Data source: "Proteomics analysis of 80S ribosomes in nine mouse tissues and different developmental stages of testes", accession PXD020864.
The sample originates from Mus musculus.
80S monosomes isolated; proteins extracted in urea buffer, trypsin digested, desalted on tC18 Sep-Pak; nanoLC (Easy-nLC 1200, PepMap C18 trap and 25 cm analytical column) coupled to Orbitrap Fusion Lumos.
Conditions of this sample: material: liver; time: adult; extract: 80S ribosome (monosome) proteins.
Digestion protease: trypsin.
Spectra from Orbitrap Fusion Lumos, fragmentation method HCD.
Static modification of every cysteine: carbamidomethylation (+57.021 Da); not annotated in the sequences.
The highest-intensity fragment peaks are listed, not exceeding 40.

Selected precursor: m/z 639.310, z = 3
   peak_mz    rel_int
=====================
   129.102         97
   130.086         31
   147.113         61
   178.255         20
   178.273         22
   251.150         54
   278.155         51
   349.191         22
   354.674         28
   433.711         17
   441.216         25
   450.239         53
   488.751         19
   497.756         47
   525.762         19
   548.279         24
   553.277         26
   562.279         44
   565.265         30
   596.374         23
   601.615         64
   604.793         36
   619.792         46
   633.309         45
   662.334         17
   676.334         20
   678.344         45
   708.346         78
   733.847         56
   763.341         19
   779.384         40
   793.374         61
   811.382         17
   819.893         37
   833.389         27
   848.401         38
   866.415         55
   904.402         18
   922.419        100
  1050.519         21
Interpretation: LHERGDASKEDIDTAMK, probability 0.99
Mods: none; Molecular formula: C78H130N24O30S; Taxon: Mus musculus; Observed mass: 1914.908 Da
Peak assignments: y8 = 922.419; y1-H2O = 129.102; b6 = 708.346; y16³⁺ = 601.615; y7 = 793.374; y1 = 147.113; b13²⁺ = 733.847; b8 = 866.415; b2 = 251.150; y4 = 450.239; y2 = 278.155; b9²⁺ = 497.756; b11²⁺ = 619.792; precursor-H2O³⁺ = 633.309; y6 = 678.344; b10²⁺ = 562.279; b7 = 779.384; b8-H2O = 848.401; b15²⁺ = 819.893; y11²⁺ = 604.793; y1-NH3 = 130.086; y5 = 565.265; b6²⁺ = 354.674; y15²⁺ = 833.389; b10-H2O²⁺ = 553.277; y3 = 349.191; y9 = 1050.519; b12²⁺ = 676.334; b9-H2O²⁺ = 488.751; y9²⁺ = 525.762; y8-H2O = 904.402; b15-NH3²⁺ = 811.382; b8²⁺ = 433.711